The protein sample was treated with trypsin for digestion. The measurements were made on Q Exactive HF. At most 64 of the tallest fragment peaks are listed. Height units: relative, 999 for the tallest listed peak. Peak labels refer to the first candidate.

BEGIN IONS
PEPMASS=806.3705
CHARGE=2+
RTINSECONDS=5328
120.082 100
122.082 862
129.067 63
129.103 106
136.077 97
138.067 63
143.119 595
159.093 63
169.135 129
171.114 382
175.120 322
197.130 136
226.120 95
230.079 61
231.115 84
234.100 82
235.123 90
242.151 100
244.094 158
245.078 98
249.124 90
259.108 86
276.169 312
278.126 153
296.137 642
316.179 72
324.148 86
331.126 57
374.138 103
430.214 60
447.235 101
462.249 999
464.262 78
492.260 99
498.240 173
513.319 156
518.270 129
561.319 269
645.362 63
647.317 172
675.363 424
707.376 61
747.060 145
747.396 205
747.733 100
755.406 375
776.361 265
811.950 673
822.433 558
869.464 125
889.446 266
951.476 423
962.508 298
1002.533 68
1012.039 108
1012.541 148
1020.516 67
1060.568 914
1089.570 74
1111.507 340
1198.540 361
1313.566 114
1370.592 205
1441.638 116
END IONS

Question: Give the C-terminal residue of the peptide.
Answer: R = arginine.

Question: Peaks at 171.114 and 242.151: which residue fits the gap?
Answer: Gap of 71.037 observed, consistent with residue mass 71.037 for alanine (A).

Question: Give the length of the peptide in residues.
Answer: 14 residues.

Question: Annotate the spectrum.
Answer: y1 +R = 175.12, y2 +T = 276.17, y3 +W = 462.25, y4 +V = 561.32, y5 +N = 675.36, y6 +F = 822.43, y7 +E = 951.48, y8 +C(+57.02) = 1111.51, y9 +S = 1198.54, y10 +D = 1313.57, y11 +G = 1370.59, y12 +A = 1441.64, b2 +GI = 171.11, b3 +A = 242.15, a2 = 143.12, AG internal = 129.07, AGD internal = 244.09, AGDS internal = 331.13, immonium F = 120.08, immonium W = 159.09

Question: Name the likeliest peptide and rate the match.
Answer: GIAGDSC(+57.02)EFNVWTR - 0.99

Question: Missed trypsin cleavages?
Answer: The peptide contains none.

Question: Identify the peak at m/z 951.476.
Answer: Assignment for m/z 951.476: y7, i.e. the last 7 residues (EFNVWTR), charge 1+.

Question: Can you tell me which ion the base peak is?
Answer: The peak at m/z 462.249 comes from y3, that is, the last 3 residues (WTR), charge 1+.

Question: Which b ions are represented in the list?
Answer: b2 and b3.